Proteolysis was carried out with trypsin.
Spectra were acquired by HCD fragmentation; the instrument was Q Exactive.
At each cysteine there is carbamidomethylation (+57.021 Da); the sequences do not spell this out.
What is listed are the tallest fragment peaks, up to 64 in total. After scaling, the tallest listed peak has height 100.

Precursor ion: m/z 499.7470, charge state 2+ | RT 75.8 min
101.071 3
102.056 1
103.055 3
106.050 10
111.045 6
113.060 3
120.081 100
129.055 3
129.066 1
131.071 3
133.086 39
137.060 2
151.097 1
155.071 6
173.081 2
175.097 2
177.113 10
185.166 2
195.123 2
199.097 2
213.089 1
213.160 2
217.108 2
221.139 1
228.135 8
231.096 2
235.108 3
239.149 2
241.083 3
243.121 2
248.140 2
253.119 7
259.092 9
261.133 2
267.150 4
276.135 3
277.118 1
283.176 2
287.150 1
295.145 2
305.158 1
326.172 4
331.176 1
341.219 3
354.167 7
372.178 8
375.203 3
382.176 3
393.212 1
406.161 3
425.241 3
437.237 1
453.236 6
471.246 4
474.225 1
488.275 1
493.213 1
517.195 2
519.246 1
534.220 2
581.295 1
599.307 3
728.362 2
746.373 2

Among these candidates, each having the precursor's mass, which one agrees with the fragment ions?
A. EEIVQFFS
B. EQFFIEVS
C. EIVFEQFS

Best fit: A
Matching b and y ions: 7 for A, 1 for B and 3 for C.

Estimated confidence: secure
Labelled peaks: 101.07: immonium Q; 102.06: a1; 106.05: y1; 120.08: immonium F; 185.17: IV-CO internal; 213.16: IV internal; 228.14: VQ internal; 231.10: a2; 235.11: y2-H2O; 241.08: b2-H2O; 248.14: QF-CO internal; 253.12: y2; 259.09: b2; 267.15: FF-CO internal; 276.14: QF internal; 295.15: FF internal; 341.22: IVQ internal; 354.17: b3-H2O; 372.18: b3; 375.20: VQF internal; 382.18: y3-H2O; 453.24: b4-H2O; 471.25: b4; 581.30: b5-H2O; 599.31: b5; 728.36: b6-H2O; 746.37: b6